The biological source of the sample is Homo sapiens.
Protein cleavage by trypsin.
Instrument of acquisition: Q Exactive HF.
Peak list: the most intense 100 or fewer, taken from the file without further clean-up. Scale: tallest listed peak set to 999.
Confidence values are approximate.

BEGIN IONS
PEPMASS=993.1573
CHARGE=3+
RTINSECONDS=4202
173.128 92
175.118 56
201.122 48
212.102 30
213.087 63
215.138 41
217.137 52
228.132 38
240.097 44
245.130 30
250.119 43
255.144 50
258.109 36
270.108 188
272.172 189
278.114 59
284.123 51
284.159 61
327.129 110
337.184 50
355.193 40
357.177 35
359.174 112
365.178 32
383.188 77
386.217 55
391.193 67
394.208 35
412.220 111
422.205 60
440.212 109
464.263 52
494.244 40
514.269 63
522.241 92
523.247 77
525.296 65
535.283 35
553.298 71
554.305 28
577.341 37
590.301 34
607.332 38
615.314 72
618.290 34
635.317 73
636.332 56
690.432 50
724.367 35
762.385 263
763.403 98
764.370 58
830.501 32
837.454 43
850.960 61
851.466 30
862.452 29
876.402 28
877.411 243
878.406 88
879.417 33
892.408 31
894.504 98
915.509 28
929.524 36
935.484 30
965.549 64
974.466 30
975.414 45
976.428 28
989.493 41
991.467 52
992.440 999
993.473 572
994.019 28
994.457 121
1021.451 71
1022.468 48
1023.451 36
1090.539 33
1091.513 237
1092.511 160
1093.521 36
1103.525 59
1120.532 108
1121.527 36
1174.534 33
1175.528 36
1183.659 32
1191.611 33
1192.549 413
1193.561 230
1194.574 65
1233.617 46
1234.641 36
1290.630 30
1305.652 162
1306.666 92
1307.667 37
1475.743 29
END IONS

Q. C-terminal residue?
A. R, arginine.

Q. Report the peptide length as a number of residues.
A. Residues: 26.

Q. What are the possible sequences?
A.
* MLNYIEQEVIGPDGLITVN(deam)DFTQNPR - probable

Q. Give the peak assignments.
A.
1192.549  y10
762.385  y6
877.411  y7
1091.513  y9
1193.561  y10 13C
272.172  y2
270.108  int(GPD)
1305.652  y11
1092.511  y9 13C
359.174  b3
327.129  int(GPDG)
1120.532  b9
522.241  b4
173.128  int(TV-CO)
1306.666  y11 13C
383.188  int(IGPD)
635.317  b5
615.314  y5
1021.451  b8
391.193  int(LNY)
1194.574  y10 13C2
213.087  int(PD)
514.269  y4
1103.525  b9-NH3
278.114  int(NY)
764.370  b6
175.118  y1
386.217  y3
217.137  a2
255.144  y2-NH3
201.122  int(TV)
1233.617  b10
975.414  y8-NH3
240.097  int(EQ-H2O)
250.119  int(NY-CO)
215.138  int(IT)
494.244  a4
228.132  int(LN)
1307.667  y11 13C2
1175.528  y10-NH3
1093.521  y9 13C2
1121.527  b9 13C
258.109  int(EQ)
357.177  int(QEV)
618.290  b5-NH3
1174.534  y10-H2O
892.408  b7
1290.630  b11
245.130  b2
212.102  int(NP)
1475.743  y13

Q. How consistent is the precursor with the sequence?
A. From the calculated m/z, 993.1586, an error of -1.3 ppm follows.

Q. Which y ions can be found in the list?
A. y1, y2, y3, y4, y5, y6, y7, y9, y10, y11 and y13.

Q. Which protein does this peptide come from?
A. Ropporin-1B (ROPN1B, Q9BZX4), residues 183 to 208.